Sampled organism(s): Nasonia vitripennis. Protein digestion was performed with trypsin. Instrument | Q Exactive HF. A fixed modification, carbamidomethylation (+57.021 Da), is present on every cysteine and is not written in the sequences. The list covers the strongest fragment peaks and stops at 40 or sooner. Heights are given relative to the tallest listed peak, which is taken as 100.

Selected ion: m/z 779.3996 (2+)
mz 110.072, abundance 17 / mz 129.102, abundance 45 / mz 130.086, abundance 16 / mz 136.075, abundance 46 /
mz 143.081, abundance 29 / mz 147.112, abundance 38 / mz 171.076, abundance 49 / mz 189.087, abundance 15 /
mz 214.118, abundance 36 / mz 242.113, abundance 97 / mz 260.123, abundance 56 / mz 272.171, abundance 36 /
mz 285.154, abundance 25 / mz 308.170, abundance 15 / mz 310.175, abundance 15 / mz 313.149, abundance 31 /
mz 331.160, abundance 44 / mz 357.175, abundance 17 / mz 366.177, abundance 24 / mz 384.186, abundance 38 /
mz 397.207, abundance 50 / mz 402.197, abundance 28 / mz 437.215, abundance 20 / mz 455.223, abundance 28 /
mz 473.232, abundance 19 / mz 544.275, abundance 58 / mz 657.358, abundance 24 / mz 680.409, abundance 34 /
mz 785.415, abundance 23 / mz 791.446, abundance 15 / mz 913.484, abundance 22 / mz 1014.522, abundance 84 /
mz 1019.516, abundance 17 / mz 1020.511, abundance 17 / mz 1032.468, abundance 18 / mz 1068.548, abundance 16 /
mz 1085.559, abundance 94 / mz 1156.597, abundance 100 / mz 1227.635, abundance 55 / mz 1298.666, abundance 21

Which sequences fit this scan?
STAAAAATQQLFSYK [confident, 99%]

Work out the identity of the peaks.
[(147.112, "y1"), (310.175, "y2"), (397.207, "y3"), (657.358, "y5"), (785.415, "y6"), (913.484, "y7"), (1085.559, "y9"), (1156.597, "y10"), (1227.635, "y11"), (1298.666, "y12"), (189.087, "b2"), (260.123, "b3"), (331.160, "b4"), (402.197, "b5"), (473.232, "b6"), (544.275, "b7"), (1014.522, "b11"), (129.102, "y1-H2O"), (130.086, "y1-NH3"), (171.076, "b2-H2O"), (242.113, "b3-H2O"), (313.149, "b4-H2O"), (384.186, "b5-H2O"), (455.223, "b6-H2O"), (143.081, "int AA"), (214.118, "int AAA"), (285.154, "int AAAA"), (136.075, "Imm-Y")]

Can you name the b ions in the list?
b2, b3, b4, b5, b6, b7 and b11.